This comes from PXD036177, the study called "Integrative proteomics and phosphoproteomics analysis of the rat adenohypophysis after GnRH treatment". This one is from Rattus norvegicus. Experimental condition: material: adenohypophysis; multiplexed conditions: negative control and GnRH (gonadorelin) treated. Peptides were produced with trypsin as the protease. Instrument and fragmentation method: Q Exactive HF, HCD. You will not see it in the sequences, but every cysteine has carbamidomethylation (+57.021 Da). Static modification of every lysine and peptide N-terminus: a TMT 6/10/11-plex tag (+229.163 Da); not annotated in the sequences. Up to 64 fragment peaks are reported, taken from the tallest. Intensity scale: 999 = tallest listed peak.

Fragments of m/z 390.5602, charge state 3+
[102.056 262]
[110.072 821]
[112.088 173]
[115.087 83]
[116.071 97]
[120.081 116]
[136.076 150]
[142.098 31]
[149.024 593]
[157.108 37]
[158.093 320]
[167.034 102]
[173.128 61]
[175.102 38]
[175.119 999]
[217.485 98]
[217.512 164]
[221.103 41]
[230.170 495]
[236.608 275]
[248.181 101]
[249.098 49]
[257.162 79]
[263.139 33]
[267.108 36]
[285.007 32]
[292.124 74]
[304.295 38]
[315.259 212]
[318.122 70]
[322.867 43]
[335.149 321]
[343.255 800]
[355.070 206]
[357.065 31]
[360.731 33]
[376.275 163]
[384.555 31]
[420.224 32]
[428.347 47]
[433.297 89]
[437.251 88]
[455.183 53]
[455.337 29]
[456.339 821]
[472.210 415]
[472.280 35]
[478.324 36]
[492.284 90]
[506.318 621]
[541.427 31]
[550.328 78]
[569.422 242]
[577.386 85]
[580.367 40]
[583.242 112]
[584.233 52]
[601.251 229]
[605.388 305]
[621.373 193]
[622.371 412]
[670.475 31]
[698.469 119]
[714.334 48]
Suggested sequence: ILLEHCR
ID confidence: 0.55
Runners-up: LLLEHCR (confidence 0.40)
Observed mass: 1168.659 Da
Fragment annotation, assuming the first: 175.119 y(1)+ | 335.149 y(2)+ | 472.210 y(3)+ | 236.608 y(3)++ | 601.251 y(4)+ | 714.334 y(5)+ | 343.255 b(1)+ | 456.339 b(2)+ | 569.422 b(3)+ | 698.469 b(4)+ | 157.108 y(1)-H2O+ | 158.093 y(1)-NH3+ | 318.122 y(2)-NH3+ | 455.183 y(3)-NH3+ | 583.242 y(4)-H2O+ | 292.124 y(4)-H2O++ | 315.259 a(1)+ | 428.347 a(2)+ | 541.427 a(3)+ | 670.475 a(4)+ | 384.555 precursor-H2O+++ | 249.098 internal-EH-H2O | 267.108 internal-EH | 102.056 imm. E | 110.072 imm. H | 112.088 imm. R-NH3 | 230.170 cleaved tag